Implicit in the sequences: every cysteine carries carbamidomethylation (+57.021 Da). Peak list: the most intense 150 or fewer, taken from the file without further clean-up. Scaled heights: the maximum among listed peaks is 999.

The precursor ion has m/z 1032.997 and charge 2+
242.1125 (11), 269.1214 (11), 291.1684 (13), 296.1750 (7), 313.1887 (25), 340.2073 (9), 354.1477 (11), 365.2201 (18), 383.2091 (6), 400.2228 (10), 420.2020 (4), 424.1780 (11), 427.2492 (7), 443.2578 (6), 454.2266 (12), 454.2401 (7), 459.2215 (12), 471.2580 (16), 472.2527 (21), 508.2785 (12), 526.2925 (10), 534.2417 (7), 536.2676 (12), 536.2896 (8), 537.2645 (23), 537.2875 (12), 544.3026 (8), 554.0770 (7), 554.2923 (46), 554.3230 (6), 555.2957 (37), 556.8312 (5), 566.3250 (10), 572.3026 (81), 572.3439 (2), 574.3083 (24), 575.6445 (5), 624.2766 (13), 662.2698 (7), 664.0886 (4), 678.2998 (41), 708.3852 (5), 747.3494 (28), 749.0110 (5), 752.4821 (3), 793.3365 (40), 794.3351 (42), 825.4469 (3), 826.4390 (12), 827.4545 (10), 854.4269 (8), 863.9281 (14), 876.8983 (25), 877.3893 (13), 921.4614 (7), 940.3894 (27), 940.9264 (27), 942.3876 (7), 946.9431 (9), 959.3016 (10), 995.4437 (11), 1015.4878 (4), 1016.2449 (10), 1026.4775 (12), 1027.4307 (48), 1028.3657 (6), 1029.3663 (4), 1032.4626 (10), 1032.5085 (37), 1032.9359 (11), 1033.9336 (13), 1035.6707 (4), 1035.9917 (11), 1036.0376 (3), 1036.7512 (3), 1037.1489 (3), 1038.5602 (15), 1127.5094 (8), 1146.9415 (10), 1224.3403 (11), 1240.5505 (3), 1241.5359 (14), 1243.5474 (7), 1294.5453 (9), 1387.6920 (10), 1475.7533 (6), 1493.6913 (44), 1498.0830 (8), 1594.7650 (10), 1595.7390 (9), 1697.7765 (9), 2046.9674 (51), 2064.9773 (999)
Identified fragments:
ion	m/z
b3	313.1887
internal LQGT	400.2228
y3	420.2020
b5-NH3	454.2266
b5	471.2580
y4	534.2417
b6-H2O	554.2923
b6	572.3026
y6	678.2998
y14 2+	747.3494
y7	793.3365
y7 isotope	794.3351
b9	825.4469
y17 2+	876.8983
y8	940.3894
y18 2+	940.9264
y9	1027.4307
b11	1038.5602
y11	1240.5505
b14	1387.6920
y14	1493.6913
y15	1594.7650
parent	2064.9773
Best candidate: ALQGTTPGVNVSFN(deam)SGNMNR
Posterior probability: 90%
Calculated monoisotopic mass: 2063.9695 Da | Share of listed intensity explained: 68% | Bonds covered: 11 of 19 | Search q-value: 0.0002 | Observed mass: 2063.979 Da

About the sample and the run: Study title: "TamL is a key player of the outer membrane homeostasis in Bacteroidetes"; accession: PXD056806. In terms of species, the sample is from Flavobacterium johnsoniae. Sample details: medium: CYE medium. The proteins underwent trypsin digestion. Analysis was carried out on timsTOF Pro.